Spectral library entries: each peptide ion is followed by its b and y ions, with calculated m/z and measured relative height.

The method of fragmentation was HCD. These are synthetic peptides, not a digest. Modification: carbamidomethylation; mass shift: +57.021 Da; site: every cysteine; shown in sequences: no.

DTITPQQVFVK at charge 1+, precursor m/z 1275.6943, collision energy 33
    1160.667|7 (y10)
    1129.589|3 (b10)
    1059.620|5 (y9)
    1030.520|7 (b9)
    946.536|19 (y8)
    883.452|15 (b8)
    845.488|100 (y7)
    784.384|14 (b7)
    748.435|2 (y6)
    656.325|5 (b6)
    620.377|16 (y5)
    528.266|2 (b5)
    492.318|18 (y4)
    431.214|18 (b4)
    393.250|13 (y3)
    330.166|6 (b3)
    246.181|5 (y2)
    217.082|3 (b2)
    147.113|4 (y1)

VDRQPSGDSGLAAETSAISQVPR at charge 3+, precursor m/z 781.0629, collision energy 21
    1642.767|1 (b17)
    1484.698|1 (b15)
    1383.650|5 (b14)
    1254.607|6 (b13)
    1229.648|7 (y12)
    1183.570|12 (b12)
    1158.611|13 (y11)
    1112.533|10 (b11)
    1087.574|21 (y10)
    1035.509|57 (b21++)
    999.449|4 (b10)
    985.993|20 (y20++)
    958.532|38 (y9)
    942.428|2 (b9)
    921.963|17 (y19++)
    878.429|41 (b18++)
    857.484|43 (y8)
    855.396|4 (b8)
    821.887|40 (b17++)
    786.368|19 (b16++)
    770.452|40 (y7)
    742.852|45 (b15++)
    699.415|67 (y6)
    692.329|54 (b14++)
    627.807|34 (b13++)
    615.328|2 (y12++)
    592.289|34 (b12++)
    586.331|81 (y5)
    579.809|3 (y11++)
    556.770|15 (b11++)
    544.291|3 (y10++)
    500.228|2 (b10++)
    499.299|27 (y4)
    479.769|5 (y9++)
    429.246|1 (y8++)
    371.240|34 (y3)
    272.172|100 (y2)
    175.119|3 (y1)

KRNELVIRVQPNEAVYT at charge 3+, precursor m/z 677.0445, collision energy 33
    955.534|9 (b16++)
    874.002|95 (b15++)
    824.468|100 (b14++)
    815.944|7 (y14++)
    788.950|63 (b13++)
    724.428|16 (b12++)
    618.880|26 (b10++)
    554.851|1 (b9++)
    528.289|4 (b4)
    505.317|2 (b8++)
    399.246|1 (b3)
    370.724|2 (b6++)
    285.203|3 (b2)
    283.129|64 (y2)
    120.066|22 (y1)